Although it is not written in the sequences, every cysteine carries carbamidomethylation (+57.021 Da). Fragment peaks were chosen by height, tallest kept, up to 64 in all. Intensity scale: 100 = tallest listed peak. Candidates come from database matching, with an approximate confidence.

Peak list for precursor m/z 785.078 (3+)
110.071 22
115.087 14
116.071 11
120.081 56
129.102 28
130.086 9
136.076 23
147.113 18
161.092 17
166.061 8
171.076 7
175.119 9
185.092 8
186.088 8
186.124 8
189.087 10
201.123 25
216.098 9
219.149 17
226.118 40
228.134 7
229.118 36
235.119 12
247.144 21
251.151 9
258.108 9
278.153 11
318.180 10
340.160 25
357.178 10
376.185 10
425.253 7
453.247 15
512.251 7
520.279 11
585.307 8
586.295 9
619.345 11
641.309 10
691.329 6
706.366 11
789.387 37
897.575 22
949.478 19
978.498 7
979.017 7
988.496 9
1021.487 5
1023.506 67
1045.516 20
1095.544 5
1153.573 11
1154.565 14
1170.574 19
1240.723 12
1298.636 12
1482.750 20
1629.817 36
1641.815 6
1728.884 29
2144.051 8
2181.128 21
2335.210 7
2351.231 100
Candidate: ATPQNIVFAIQFPHPGLEMSR [almost certain]
Chemical formula: C107H165N29O29S | Bond coverage: 12 of 20 | Source protein: Protein wntless (NEMVEDRAFT_v1g100430, A7S129) | Measured neutral mass: 2352.212 Da | Order not shown by the fragments: A1-T2, P3-Q4, P13-H14, P15-S20
Matched peaks:
* 110.071 = imm(H)
* 120.081 = imm(F)
* 175.119 = y1
* 318.180 = internal VFA
* 340.160 = internal PQN
* 453.247 = internal PQNI
* 512.251 = b5
* 641.309 = y11-17^2
* 706.366 = y12^2
* 789.387 = y7
* 978.498 = y17^2
* 1023.506 = y9
* 1170.574 = y10
* 1298.636 = y11
* 1482.750 = y13
* 1629.817 = y14
* 1728.884 = y15
* 2181.128 = y19

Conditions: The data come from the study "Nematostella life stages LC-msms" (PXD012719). This one is from Nematostella vectensis. The enzyme used for digestion was trypsin. Mass spectrometer used: Q Exactive. Note that fragments of known charge are reported as if singly charged.